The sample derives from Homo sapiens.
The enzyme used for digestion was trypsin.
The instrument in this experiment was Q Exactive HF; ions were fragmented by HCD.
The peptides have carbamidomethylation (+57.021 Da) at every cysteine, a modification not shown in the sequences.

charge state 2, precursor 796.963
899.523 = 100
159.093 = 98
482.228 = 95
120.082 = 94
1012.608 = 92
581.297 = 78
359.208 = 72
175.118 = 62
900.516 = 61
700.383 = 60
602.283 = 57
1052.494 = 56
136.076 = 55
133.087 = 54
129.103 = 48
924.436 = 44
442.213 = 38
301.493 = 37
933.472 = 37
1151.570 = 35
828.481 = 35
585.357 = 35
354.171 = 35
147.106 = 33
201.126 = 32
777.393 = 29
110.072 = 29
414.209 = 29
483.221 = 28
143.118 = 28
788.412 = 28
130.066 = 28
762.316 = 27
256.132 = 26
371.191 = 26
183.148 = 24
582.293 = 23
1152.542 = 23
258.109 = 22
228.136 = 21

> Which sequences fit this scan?
(-17.03)-QLEQVIAKDLLPSR (firm, 99%)

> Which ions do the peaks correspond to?
175.118,y1
354.171,b3
359.208,y3
371.191,internal LEQ
482.228,b4
581.297,b5
828.481,y7
899.523,y8
1012.608,y9

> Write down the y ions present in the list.
y1, y3, y7, y8 and y9.

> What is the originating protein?
Fibrinogen alpha chain (FGA, P02671), residues 203 to 216.

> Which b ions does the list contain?
b3, b4 and b5.

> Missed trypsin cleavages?
Total missed: 1 (after K8).